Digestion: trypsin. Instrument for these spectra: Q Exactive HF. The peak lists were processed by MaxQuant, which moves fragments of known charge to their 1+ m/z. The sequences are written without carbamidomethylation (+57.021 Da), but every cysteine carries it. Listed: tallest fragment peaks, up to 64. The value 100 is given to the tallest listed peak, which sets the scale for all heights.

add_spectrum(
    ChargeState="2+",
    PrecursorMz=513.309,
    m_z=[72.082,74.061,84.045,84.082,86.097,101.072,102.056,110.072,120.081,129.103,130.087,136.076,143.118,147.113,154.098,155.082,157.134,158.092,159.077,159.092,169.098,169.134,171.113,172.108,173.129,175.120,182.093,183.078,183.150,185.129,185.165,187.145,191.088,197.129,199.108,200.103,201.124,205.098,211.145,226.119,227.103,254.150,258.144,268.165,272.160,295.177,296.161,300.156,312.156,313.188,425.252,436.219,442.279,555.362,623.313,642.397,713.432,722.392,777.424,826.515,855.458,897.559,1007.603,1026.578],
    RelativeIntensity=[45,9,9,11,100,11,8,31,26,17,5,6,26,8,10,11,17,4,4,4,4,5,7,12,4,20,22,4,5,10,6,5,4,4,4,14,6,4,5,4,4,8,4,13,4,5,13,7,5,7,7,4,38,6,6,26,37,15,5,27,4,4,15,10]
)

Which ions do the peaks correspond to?
175.120 → y1 +R
442.279 → y4 +PLG
555.362 → y5 +I
642.397 → y6 +S
713.432 → y7 +A
826.515 → y8 +I
897.559 → y9 +A
200.103 → b2 +QA
313.188 → b3 +I
158.092 → y1-NH3
425.252 → y4-NH3
182.093 → b2-H2O
183.078 → b2-NH3
295.177 → b3-H2O
296.161 → b3-NH3
101.072 → a1
172.108 → a2
143.118 → internal LG-CO
157.134 → internal AI-CO
159.077 → internal AS
171.113 → internal LG
173.129 → internal SI-CO
183.150 → internal IP-CO
185.129 → internal AI
201.124 → internal SI
211.145 → internal IP
254.150 → internal IAS-H2O
268.165 → internal PLG
272.160 → internal IAS
84.045 → imm Q-NH3
86.097 → imm L/I

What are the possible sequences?
QAIASIPLGR
Probability correct: 99%
Alternatives: none

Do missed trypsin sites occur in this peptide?
No site was missed.

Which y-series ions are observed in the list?
y1, y4, y5, y6, y7, y8 and y9.

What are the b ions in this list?
b2 and b3.